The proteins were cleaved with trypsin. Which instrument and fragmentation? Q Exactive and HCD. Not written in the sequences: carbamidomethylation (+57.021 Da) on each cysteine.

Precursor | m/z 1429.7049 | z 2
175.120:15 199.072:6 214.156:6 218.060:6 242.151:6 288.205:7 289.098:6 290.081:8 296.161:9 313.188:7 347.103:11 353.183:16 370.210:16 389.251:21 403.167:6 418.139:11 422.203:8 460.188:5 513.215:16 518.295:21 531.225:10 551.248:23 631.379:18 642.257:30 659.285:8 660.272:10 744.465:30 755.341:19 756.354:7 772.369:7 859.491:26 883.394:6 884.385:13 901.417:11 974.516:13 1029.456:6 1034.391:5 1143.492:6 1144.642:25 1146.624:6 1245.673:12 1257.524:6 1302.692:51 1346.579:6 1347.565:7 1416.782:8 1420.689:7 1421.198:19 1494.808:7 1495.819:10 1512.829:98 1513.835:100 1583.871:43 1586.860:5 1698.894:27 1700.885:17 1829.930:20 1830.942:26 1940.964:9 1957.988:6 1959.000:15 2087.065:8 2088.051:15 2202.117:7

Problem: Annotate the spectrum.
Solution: 175.120 y1; 288.205 y2; 389.251 y3; 518.295 y4; 631.379 y5; 744.465 y6; 859.491 y7; 974.516 y8; 1245.673 y11; 1302.692 y12; 1512.829 y14; 1583.871 y15; 1698.894 y16; 1829.930 y17; 1957.988 y18; 242.151 b2; 313.188 b3; 370.210 b4; 659.285 b6; 772.369 b7; 901.417 b8; 1346.579 b12; 1494.808 y14-H2O; 1495.819 y14-NH3; 1940.964 y18-NH3; 296.161 b3-NH3; 353.183 b4-NH3; 513.215 b5-NH3; 642.257 b6-NH3; 755.341 b7-NH3; 883.394 b8-H2O; 884.385 b8-NH3; 1143.492 b10-NH3; 1257.524 b11-H2O; 214.156 a2; 1420.689 p-H2O(2+); 1421.198 p-NH3(2+); 218.060 internal GC; 289.098 internal AGC; 290.081 internal CE; 347.103 internal GCE; 403.167 internal CEL; 418.139 internal AGCE; 460.188 internal GCEL; 1513.835 y14 M+1; 1830.942 y17 M+1; 1959.000 y18 M+1

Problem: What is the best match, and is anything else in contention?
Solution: QLAGCELEQMDAPIGTGLDDILETIR (prob. 99%)

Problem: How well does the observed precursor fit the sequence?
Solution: With a calculated m/z of 1429.6992, the error comes to +4.0 ppm.

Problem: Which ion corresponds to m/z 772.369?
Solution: The peak at m/z 772.369 is b7: the first 7 residues (QLAGCEL), charge 1+.

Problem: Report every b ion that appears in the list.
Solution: b2, b3, b4, b6, b7, b8 and b12.

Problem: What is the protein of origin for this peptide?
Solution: Phakinin (BFSP2, Q13515), residues 251 to 276.